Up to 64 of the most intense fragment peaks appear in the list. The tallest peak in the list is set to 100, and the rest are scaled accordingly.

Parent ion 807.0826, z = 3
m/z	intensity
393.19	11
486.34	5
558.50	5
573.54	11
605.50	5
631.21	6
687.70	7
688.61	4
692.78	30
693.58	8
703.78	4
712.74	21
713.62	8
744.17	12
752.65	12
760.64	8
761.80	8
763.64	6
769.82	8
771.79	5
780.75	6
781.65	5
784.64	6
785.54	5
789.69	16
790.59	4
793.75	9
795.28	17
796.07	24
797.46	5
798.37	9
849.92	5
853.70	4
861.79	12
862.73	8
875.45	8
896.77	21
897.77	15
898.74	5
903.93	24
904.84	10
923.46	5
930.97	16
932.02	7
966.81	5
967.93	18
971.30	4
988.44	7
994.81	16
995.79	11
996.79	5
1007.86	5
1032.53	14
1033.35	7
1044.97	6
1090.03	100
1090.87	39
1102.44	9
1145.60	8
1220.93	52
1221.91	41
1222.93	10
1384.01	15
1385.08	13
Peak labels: 1145.60: y9, 573.54: y9²⁺, 744.17: y12²⁺ +LLD, 793.75: y13²⁺ +V, 875.45: y14²⁺ +Y, 903.93: y15²⁺ +G, 967.93: y16²⁺ +Q, 1090.03: y18²⁺ +DE, 486.34: b4
Proposed peptides:
1) LQDEQGYVLLDVRPQNEFQK - 90%
Mods: none
Elemental formula: C107H167N29O35
Theoretical neutral mass: 2418.2179 Da
Error: +3.3 ppm
Backbone bonds with an ion: 7 of 19
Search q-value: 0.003
Residues whose order the peaks leave open: L1-Q2, D3-E4, L9-D11, V12-K20

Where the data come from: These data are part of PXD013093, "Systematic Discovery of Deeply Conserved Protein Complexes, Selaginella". The analysed material came from Selaginella moellendorffii. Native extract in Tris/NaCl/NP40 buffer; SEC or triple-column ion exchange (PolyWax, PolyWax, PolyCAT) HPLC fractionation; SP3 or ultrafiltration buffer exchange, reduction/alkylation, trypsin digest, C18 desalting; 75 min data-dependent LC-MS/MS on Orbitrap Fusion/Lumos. Experimental condition: run type: fraction series; material: green tissue; extract: native protein extract, size exclusion chromatography; fraction: SEC fraction 04. Digestion protease: trypsin. Acquisition instrument: Orbitrap Fusion Lumos. Expect fragment mass errors of up to 0.5 m/z.